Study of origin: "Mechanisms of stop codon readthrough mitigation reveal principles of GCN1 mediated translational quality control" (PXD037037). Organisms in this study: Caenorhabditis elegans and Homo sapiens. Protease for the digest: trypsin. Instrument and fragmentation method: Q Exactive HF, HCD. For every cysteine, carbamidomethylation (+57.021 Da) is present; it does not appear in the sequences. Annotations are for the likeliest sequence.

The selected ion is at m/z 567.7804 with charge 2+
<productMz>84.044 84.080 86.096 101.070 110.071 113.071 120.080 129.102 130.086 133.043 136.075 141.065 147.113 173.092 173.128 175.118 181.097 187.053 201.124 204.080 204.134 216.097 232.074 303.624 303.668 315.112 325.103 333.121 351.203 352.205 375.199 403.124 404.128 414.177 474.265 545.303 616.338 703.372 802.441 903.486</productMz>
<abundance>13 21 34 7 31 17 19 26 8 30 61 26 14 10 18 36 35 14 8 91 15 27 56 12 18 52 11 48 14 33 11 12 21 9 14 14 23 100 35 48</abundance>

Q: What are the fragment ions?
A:
mz,ion
175.118,y1 +R
375.199,y3 +AE
474.265,y4 +V
545.303,y5 +A
616.338,y6 +A
703.372,y7 +S
802.441,y8 +V
903.486,y9 +T
232.074,b2 +CA
333.121,b3 +T
315.112,b3-H2O
414.177,b4-H2O
133.043,a1
204.080,a2
173.092,int. AT
173.128,int. TV-CO
201.124,int. TV
84.044,Imm-E-H2O

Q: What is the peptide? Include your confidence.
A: CATVSAAVAER
Estimated confidence: firm